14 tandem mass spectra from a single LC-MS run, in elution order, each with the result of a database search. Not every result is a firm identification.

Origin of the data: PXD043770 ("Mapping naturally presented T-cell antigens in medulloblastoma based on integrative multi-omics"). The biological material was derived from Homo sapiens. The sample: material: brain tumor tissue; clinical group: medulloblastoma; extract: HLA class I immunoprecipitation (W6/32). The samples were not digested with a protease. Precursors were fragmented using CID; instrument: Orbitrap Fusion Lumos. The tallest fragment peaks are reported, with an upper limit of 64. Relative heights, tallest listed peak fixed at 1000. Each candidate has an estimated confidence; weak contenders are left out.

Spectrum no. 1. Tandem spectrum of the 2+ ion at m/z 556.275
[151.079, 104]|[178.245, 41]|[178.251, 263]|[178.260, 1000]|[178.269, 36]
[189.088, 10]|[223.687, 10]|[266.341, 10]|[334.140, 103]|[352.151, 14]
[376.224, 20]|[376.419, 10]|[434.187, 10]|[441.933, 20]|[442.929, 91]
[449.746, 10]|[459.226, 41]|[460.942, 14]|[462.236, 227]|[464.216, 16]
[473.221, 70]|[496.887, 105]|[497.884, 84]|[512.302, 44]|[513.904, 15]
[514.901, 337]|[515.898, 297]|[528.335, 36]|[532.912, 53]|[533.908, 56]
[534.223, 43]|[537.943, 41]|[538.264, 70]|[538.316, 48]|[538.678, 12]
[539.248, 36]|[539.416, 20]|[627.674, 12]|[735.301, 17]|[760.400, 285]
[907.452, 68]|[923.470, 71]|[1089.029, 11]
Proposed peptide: STYPKAGTTW
Match confidence: 85%
Alternative assignments: other - 15%
Modified residues: none
Protein match: Sulfotransferase 1C4 (SULT1C4, O75897)
Peak identities: [(189.088, "b2+"), (334.140, "b3-H2O+"), (352.151, "b3+"), (462.236, "y8++"), (464.216, "y4+"), (760.400, "y7+"), (907.452, "b9+"), (923.470, "y8+")]

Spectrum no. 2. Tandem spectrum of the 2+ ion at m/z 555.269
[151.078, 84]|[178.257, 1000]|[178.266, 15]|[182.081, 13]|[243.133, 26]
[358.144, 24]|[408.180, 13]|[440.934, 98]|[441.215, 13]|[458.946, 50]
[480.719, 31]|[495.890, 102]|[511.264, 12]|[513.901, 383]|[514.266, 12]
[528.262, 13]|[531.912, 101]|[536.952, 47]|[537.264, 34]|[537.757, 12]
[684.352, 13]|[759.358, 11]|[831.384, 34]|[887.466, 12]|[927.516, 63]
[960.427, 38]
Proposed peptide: no peptide assigned

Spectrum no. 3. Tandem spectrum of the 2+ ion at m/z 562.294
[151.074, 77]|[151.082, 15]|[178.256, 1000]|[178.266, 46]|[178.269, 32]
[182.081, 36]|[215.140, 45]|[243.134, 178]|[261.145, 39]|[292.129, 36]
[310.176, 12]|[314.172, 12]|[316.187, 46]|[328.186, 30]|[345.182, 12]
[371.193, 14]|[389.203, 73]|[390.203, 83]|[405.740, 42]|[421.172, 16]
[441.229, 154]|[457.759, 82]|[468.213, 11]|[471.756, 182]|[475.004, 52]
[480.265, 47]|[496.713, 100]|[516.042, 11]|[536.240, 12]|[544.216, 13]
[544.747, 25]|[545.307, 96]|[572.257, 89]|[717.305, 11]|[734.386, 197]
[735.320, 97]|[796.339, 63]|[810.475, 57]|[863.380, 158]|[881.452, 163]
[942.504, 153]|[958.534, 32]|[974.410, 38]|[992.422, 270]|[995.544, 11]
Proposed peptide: LEFPAREVY
Match confidence: 90%
Modified residues: none
Protein match: Dedicator of cytokinesis protein 6 (DOCK6, Q96HP0)
Peak identities: [(182.081, "y1+"), (215.140, "a2+"), (243.134, "b2+"), (390.203, "b3+"), (441.229, "y7++"), (471.756, "b8++"), (734.386, "y6+"), (881.452, "y7+"), (942.504, "b8+")]

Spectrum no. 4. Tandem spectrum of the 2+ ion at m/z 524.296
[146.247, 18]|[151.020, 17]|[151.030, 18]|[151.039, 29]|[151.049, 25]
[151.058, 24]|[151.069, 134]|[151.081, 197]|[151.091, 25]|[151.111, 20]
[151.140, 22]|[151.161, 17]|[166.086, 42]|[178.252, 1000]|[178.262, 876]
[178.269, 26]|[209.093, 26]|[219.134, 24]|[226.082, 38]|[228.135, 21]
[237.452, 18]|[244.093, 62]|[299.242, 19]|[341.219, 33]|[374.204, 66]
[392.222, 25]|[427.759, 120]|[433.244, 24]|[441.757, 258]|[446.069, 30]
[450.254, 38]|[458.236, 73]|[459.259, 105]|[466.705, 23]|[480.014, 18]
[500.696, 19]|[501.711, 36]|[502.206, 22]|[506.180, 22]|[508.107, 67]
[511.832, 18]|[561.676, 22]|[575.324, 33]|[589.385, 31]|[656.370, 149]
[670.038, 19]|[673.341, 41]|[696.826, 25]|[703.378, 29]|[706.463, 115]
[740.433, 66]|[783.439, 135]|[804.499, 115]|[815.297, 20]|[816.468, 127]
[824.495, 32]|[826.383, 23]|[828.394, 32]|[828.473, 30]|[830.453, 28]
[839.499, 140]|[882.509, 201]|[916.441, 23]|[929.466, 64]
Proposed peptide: NELKINAVF
Match confidence: 30%
Alternative assignments: other - 70%
Peak identities: [(166.086, "y1+"), (226.082, "b2-H2O+"), (244.093, "b2+"), (392.222, "b7++"), (433.244, "b8-NH3++"), (441.757, "b8++"), (783.439, "b7+"), (804.499, "y7+"), (882.509, "b8+")]

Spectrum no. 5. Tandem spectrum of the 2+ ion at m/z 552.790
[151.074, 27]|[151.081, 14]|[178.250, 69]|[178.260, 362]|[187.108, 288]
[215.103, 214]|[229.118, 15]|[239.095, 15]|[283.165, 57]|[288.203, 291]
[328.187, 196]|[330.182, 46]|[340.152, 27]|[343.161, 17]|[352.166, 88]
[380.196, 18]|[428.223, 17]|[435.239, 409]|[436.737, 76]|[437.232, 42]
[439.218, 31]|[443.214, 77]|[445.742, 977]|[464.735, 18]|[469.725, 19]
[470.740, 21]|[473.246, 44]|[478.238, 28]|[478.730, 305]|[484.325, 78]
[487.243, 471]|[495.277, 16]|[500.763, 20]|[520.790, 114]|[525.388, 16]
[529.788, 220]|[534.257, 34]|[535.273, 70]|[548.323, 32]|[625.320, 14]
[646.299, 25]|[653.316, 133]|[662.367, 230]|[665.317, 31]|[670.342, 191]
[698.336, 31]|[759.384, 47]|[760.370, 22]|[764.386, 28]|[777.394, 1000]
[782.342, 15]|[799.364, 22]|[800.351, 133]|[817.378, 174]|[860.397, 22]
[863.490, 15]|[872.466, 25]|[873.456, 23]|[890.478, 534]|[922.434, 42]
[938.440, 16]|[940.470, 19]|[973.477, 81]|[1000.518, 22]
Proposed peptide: DVIDNIM[+15.9949]RL
Match confidence: 99%
Modified residues: oxidation on M7
Protein match: Transcription factor EB (TFEB, P19484)
Peak identities: [(187.108, "a2+"), (215.103, "b2+"), (229.118, "int. ID"), (288.203, "y2+"), (328.187, "b3+"), (343.161, "int. IDN"), (380.196, "y6-H2O++"), (435.239, "y3+"), (436.737, "y7-H2O++"), (437.232, "y7-NH3++"), (443.214, "b4+"), (445.742, "y7++"), (478.238, "b8-H2O++"), (478.730, "b8-NH3++"), (484.325, "y4-CH4SO+"), (487.243, "b8++"), (495.277, "y8++"), (520.790, "precursor-CH4SO++"), (548.323, "y4+"), (653.316, "b6-NH3+"), (662.367, "y5+"), (670.342, "b6+"), (759.384, "y6-H2O+"), (760.370, "y6-NH3+"), (777.394, "y6+"), (799.364, "b7-H2O+"), (800.351, "b7-NH3+"), (817.378, "b7+"), (872.466, "y7-H2O+"), (873.456, "y7-NH3+"), (890.478, "y7+"), (973.477, "b8+")]

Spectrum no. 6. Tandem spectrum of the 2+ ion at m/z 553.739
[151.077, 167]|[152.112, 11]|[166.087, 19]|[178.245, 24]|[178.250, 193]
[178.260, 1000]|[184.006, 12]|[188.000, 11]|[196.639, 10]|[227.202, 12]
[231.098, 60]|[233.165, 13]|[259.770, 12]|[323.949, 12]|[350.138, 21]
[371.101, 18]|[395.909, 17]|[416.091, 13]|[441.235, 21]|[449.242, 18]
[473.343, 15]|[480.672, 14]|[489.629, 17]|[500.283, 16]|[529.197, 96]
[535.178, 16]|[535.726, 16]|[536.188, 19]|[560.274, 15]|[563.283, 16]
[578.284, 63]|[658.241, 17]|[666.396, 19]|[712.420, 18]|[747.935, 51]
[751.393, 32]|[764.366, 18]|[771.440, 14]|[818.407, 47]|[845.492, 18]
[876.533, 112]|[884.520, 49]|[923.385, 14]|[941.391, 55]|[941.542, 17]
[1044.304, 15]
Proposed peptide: FSITEM[+15.9949]ESF
Match confidence: 90%
Modified residues: oxidation on M6
Protein match: Ras-related protein Ral-A (RALA, P11233)
Peak identities: [(166.087, "y1+"), (449.242, "b4+"), (529.197, "y4+"), (560.274, "b5-H2O+"), (578.284, "b5+"), (658.241, "y5+"), (923.385, "b8-H2O+"), (941.391, "b8+")]

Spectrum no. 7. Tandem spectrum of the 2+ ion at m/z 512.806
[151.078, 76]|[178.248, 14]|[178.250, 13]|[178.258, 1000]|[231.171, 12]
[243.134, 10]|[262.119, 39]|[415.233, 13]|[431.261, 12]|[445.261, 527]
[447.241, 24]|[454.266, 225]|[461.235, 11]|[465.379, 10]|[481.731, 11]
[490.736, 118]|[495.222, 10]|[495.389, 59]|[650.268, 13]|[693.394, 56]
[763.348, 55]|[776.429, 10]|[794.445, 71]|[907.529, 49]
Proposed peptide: HLTEVLTLV
Match confidence: 45%
Alternative assignments: ELSHLLTLV - 30%; other - 25%
Different peptides fit this precursor.
Peak identities under the best match: [(231.171, "y2+"), (445.261, "b8-H2O++"), (454.266, "b8++"), (693.394, "b6+"), (776.429, "b7-H2O+"), (794.445, "b7+"), (907.529, "b8+")]

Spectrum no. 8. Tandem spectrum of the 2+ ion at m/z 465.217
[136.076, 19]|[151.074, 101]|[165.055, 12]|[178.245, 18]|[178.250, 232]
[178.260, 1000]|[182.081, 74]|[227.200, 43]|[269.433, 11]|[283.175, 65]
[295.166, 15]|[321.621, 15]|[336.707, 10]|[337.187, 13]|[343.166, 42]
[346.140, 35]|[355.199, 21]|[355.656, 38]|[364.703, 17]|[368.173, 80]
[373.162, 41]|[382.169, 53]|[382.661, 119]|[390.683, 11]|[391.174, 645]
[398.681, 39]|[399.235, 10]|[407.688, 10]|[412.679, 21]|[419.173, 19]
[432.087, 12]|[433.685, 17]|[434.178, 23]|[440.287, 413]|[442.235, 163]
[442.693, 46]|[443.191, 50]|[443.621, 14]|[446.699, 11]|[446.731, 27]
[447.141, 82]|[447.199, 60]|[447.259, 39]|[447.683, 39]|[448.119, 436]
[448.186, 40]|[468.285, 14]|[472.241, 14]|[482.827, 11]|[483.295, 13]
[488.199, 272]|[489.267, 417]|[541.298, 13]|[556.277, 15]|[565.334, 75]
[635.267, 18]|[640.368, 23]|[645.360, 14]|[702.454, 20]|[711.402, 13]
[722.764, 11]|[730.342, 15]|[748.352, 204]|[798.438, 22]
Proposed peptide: DESGVFIY
Match confidence: 80%
Alternative assignments: other - 20%
Peak identities: [(136.076, "immonium Y"), (182.081, "y1+"), (295.166, "y2+"), (442.235, "y3+"), (488.199, "b5+"), (541.298, "y4+"), (635.267, "b6+"), (730.342, "b7-H2O+"), (748.352, "b7+")]

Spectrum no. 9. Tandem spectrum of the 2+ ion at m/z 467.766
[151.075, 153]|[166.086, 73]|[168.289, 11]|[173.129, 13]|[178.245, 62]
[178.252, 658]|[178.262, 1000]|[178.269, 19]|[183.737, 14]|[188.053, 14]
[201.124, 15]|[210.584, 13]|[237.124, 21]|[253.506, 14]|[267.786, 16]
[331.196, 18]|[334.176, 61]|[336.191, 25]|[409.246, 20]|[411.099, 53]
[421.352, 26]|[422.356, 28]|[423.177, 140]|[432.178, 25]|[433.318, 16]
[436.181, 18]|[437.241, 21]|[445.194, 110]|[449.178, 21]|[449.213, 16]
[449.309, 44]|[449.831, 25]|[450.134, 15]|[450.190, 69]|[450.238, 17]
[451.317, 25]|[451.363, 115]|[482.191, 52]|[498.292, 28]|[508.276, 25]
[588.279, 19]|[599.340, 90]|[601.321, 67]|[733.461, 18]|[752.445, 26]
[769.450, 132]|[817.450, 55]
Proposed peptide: TVLSPTAVF
Match confidence: 35%
Alternative assignments: LSPLSATVF - 15%; other - 50%
Different peptides fit this precursor.
Peak identities under the best match: [(166.086, "y1+"), (173.129, "a2+"), (201.124, "b2+"), (336.191, "y3+"), (437.241, "y4+"), (498.292, "b5+"), (599.340, "b6+"), (769.450, "b8+")]

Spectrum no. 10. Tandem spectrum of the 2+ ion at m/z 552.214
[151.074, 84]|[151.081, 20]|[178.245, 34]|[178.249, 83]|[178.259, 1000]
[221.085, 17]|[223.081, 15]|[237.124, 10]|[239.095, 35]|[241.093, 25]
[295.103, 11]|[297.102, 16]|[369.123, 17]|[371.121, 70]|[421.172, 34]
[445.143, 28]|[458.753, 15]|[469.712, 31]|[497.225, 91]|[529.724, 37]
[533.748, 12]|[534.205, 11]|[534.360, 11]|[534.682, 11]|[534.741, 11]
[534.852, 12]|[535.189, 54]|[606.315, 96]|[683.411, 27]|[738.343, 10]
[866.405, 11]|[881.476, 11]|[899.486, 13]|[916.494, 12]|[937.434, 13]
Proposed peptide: no confident match

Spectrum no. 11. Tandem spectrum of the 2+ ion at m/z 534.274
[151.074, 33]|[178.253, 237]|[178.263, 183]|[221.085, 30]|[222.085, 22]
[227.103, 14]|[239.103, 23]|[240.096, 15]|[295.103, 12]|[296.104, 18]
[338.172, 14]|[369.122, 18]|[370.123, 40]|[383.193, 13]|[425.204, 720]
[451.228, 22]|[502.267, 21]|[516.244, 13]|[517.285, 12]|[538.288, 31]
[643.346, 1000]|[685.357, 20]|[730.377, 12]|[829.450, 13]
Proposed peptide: GVPEFISVGY
Match confidence: 99%
Modified residues: none
Protein match: Major histocompatibility complex class I-related protein 1 (MR1, Q95460)
Peak identities: [(227.103, "int. PE"), (239.103, "y2+"), (338.172, "y3+"), (383.193, "b4+"), (425.204, "y4+"), (538.288, "y5+"), (643.346, "b6+"), (685.357, "y6+"), (730.377, "b7+"), (829.450, "b8+")]

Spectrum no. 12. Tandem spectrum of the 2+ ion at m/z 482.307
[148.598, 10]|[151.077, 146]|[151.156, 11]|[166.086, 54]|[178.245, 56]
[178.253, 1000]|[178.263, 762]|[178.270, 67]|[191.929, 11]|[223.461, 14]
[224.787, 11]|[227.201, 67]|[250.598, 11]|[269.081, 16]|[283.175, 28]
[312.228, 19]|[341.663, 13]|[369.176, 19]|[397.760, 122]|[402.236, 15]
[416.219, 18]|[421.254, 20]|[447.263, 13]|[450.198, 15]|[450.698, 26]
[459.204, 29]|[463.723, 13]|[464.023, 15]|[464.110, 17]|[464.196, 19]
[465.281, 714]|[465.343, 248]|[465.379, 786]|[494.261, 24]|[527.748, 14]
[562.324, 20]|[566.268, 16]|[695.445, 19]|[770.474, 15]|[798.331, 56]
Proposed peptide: unidentified

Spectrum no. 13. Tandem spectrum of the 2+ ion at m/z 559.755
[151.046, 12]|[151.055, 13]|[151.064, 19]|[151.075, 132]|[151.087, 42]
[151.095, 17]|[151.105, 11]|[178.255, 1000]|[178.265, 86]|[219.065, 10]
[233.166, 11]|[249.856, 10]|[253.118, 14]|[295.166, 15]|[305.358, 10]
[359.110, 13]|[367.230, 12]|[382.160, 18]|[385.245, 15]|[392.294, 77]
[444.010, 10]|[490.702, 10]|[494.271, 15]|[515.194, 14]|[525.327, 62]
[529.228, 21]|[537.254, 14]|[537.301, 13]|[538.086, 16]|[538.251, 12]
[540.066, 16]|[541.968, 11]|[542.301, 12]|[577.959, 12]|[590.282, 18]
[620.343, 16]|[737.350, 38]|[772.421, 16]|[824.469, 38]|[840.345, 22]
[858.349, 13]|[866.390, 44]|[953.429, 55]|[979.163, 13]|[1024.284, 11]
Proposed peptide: FIVDDFESF
Match confidence: 90%
Modified residues: none
Protein match: Collagen alpha-1(XII) chain (COL12A1, Q99715)
Peak identities: [(233.166, "a2+"), (253.118, "y2+"), (382.160, "y3+"), (529.228, "y4+"), (590.282, "b5+"), (737.350, "b6+"), (840.345, "y7-H2O+"), (858.349, "y7+"), (866.390, "b7+"), (953.429, "b8+")]

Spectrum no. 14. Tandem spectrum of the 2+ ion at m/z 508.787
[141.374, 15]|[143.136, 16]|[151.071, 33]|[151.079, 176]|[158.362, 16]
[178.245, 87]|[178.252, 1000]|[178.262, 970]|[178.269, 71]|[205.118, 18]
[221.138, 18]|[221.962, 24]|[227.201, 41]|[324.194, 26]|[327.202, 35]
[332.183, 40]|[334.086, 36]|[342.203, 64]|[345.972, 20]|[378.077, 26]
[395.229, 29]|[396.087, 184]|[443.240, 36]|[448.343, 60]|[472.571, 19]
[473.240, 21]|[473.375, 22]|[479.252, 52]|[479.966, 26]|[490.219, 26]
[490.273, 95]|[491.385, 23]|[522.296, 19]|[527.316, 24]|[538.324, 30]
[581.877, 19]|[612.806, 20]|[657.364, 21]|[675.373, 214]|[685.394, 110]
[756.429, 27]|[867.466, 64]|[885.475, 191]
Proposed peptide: EVIPVFAEI
Match confidence: 95%
Modified residues: none
Protein match: Arrestin domain-containing protein 2 (ARRDC2, Q8TBH0)
Peak identities: [(324.194, "b3-H2O+"), (332.183, "y3+"), (342.203, "b3+"), (479.252, "y4+"), (538.324, "b5+"), (657.364, "y6-H2O+"), (675.373, "y6+"), (685.394, "b6+"), (756.429, "b7+"), (867.466, "b8-H2O+"), (885.475, "b8+")]